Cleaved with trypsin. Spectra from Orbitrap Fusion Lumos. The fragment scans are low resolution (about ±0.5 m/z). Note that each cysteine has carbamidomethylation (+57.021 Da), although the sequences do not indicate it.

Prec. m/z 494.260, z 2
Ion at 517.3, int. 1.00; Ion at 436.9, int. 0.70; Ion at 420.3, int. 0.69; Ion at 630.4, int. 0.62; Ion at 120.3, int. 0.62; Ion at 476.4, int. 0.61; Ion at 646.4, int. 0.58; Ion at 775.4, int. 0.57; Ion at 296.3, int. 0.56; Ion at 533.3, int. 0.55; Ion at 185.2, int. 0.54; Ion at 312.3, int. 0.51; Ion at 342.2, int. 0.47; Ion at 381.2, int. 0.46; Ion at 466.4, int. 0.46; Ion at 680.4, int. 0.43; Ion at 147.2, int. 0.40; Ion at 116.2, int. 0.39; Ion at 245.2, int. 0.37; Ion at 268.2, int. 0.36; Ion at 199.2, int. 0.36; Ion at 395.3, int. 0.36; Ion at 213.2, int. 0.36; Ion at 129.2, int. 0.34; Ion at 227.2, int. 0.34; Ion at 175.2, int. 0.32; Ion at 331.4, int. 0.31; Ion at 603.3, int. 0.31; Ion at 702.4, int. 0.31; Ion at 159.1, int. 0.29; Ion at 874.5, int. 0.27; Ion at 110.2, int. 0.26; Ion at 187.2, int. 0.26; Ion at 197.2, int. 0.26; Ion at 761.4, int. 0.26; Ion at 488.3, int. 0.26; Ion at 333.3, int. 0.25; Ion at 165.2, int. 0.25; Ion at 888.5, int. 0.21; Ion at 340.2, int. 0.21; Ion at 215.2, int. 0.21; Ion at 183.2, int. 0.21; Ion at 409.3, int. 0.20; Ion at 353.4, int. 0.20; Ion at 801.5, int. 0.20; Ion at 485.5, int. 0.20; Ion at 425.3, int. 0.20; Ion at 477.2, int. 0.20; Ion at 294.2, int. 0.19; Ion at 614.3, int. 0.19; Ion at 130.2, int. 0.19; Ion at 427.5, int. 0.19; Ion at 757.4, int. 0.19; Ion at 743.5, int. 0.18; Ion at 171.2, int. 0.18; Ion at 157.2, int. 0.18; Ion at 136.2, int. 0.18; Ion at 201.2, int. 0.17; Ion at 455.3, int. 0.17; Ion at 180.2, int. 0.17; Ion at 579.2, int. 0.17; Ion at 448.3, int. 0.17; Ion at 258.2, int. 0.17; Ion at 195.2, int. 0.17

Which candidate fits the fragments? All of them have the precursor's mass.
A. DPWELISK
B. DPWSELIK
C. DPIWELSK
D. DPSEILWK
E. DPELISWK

E, i.e. DPELISWK.

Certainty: 0.99
What each peak is:
  147.2 y1 +K
  333.3 y2 +W
  420.3 y3 +S
  533.3 y4 +I
  646.4 y5 +L
  775.4 y6 +E
  436.9 y7^2+ +P
  213.2 b2 +DP
  342.2 b3 +E
  455.3 b4 +L
  129.2 y1-H2O
  195.2 b2-H2O
  185.2 a2
  485.5 p-H2O^2+
  159.1 imm. W